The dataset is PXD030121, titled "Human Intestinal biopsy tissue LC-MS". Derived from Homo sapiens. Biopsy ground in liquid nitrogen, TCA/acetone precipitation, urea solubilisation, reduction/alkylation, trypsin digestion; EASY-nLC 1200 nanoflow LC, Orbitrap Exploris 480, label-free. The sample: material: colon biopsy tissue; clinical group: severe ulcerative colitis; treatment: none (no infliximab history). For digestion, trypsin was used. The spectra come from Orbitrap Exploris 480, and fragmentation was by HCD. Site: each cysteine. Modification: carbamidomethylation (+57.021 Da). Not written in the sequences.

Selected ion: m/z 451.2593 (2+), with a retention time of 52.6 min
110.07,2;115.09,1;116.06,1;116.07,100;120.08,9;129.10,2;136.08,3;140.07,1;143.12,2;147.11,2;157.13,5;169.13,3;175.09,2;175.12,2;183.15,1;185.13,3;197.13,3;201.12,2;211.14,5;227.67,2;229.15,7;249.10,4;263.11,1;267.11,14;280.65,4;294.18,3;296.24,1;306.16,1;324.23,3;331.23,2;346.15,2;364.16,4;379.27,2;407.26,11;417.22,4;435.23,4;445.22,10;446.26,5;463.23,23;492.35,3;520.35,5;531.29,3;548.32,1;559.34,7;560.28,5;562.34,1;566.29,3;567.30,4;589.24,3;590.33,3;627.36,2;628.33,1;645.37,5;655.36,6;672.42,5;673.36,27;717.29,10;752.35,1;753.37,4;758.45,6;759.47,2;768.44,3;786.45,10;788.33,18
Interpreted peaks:
116.07 y1 +P
229.15 y2 +L
267.11 b2 +EH
364.16 b3 +P
463.23 b4 +V
560.28 b5 +P
280.65 b5++
673.36 b6 +L
786.45 b7 +L
211.14 y2-H2O
324.23 y3-H2O
249.10 b2-H2O
346.15 b3-H2O
445.22 b4-H2O
655.36 b6-H2O
768.44 b7-H2O
435.23 a4
645.37 a6
758.45 a7
169.13 internal-PV-CO
197.13 internal-PV
294.18 internal-PVP
407.26 internal-PVPL
520.35 internal-PVPLL
110.07 Imm-H
Top hit: EHPVPLLP
Match confidence: 99%
Mods: none; Monoisotopic mass: 900.5069 Da; Explained intensity: 68%; Cleavages seen: 6 of 7; Protein match: Hematopoietic lineage cell-specific protein (HCLS1, P14317); Residues: 322-329